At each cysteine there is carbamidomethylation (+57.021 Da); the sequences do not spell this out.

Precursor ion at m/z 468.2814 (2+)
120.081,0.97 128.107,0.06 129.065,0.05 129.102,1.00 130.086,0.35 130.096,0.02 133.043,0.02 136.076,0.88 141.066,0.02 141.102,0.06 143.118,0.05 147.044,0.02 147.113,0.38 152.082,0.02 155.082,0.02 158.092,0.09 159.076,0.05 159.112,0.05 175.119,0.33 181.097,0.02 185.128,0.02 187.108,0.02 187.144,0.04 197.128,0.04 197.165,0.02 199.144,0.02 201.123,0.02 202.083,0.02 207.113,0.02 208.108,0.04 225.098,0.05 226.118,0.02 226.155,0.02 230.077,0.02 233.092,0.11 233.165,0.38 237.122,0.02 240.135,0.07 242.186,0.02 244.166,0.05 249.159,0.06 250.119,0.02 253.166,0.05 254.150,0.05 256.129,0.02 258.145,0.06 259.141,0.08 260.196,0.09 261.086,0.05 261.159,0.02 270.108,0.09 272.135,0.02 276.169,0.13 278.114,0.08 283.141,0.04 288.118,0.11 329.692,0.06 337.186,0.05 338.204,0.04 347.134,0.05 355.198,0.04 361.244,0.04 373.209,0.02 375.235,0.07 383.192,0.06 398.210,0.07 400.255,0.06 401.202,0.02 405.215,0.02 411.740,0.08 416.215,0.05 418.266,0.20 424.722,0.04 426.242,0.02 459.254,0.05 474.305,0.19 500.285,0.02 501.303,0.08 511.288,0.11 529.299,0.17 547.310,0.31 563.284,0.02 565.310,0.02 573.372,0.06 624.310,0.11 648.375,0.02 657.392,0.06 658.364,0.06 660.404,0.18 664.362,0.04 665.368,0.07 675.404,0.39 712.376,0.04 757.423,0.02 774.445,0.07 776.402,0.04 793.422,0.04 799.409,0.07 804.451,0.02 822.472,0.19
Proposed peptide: LFKEGTIK
Probability correct: 0.99
Also possible: none
Modified residues: none
Formula: C44H74N10O12
Calculated mass: 934.5488 Da
Explained intensity: 52%
Bonds covered: 7 of 7
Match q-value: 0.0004
Protein's organism: Treponema denticola
Measured neutral mass: 934.548 Da
Stretches of unproven order: none
Assignments: 120.08 [Imm-F] | 129.10 [y1-H2O] | 130.09 [y1-NH3] | 147.11 [y1] | 201.12 [y4-NH3^2] | 233.17 [a2] | 242.19 [y2-H2O] | 260.20 [y2] | 261.16 [b2] | 270.11 [internal EGT-H2O] | 288.12 [internal EGT] | 329.69 [y6-NH3^2] | 338.20 [y6^2] | 361.24 [y3] | 400.26 [y4-H2O] | 401.20 [internal EGTI] | 405.22 [internal FKE] | 411.74 [y7^2] | 416.22 [internal KEGT] | 418.27 [y4] | 500.29 [b4-H2O] | 529.30 [y5-H2O] | 547.31 [y5] | 657.39 [y6-H2O] | 675.40 [y6] | 822.47 [y7]
Probably mixed in: YNSVVVTR, charge 2, m/z 469.26; its peaks: 175.12 [y1] | 278.11 [b2] | 375.24 [y3] | 474.31 [y4] | 563.28 [b5] | 573.37 [y5] | 660.40 [y6] | 774.45 [y7]

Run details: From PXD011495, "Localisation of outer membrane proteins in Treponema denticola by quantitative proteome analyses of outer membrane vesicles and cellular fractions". Organism of origin: Treponema denticola ATCC 35405. For digestion, trypsin was used. Source instrument: Q Exactive.